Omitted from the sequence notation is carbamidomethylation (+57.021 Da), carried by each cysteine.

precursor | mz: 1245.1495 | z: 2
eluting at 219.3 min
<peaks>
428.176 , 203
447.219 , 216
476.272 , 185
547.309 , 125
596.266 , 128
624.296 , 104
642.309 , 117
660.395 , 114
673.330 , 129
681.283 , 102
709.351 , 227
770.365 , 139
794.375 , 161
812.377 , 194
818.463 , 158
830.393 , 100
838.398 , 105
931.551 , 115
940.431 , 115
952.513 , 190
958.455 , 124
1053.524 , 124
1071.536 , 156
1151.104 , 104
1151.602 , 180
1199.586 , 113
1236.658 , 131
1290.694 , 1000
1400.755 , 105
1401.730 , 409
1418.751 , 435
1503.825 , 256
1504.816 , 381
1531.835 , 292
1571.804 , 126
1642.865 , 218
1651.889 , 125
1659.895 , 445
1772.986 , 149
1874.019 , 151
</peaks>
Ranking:
* STPDSQTIQIQPFDISALASIEK | probable
Molecular formula: C109H177N27O39; Measured neutral mass: 2488.284 Da
Matched peaks: y_4 = 476.272, y_5 = 547.309, y_6 = 660.395, y_8 = 818.463, y_9 = 931.551, y_12 = 1290.694, y_13 = 1418.751, y_14 = 1531.835, y_15 = 1659.895, y_16 = 1772.986, y_17 = 1874.019, y_21++ = 1151.104, b_8 = 830.393, b_9 = 958.455, b_10 = 1071.536, b_11 = 1199.586, y_13-H2O = 1400.755, y_13-NH3 = 1401.730, y_15-NH3 = 1642.865, b_8-H2O = 812.377, b_9-H2O = 940.431, b_10-H2O = 1053.524, int(PDSQ) = 428.176, int(PDSQTI) = 642.309, y_21++ 13C = 1151.602

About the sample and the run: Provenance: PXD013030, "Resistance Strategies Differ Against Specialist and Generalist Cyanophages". Experimental condition: organism: Synechococcus; treatment: cyanophage infection. The digesting enzyme was trypsin. The instrument was Q Exactive, and the fragmentation method was HCD.